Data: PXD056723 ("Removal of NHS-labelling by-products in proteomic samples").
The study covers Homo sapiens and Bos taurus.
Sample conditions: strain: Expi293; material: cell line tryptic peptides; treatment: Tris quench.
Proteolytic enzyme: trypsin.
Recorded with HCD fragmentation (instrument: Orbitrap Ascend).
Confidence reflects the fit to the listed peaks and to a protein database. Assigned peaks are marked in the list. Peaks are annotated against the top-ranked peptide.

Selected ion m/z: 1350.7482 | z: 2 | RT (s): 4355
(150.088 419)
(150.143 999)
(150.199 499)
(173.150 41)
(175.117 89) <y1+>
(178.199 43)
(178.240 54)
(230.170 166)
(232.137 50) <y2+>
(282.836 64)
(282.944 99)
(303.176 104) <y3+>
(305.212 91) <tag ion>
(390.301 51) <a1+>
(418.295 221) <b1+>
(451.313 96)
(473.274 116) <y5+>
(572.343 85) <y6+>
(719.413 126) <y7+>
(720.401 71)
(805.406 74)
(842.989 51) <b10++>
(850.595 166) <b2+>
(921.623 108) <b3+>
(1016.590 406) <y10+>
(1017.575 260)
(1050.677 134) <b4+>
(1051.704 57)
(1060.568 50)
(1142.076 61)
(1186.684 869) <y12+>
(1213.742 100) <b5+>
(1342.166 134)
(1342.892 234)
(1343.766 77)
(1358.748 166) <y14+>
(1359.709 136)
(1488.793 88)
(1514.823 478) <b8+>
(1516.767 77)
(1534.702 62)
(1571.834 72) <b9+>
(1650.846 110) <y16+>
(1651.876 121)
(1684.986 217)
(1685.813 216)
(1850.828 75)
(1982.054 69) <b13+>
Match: (tmtpro)-IK(tmtpro)AEYEGDGIPTVFVAVAGR
Confidence: confident, 99%
Elemental formula: C111[13C]14H200N26[15N]4O35
Calculated monoisotopic mass: 2699.5143 Da
Bonds covered: 15 of 19
Measured neutral mass: 2699.482 Da
Residues the ladder does not order: G7-D8, P11-V13, A16-V17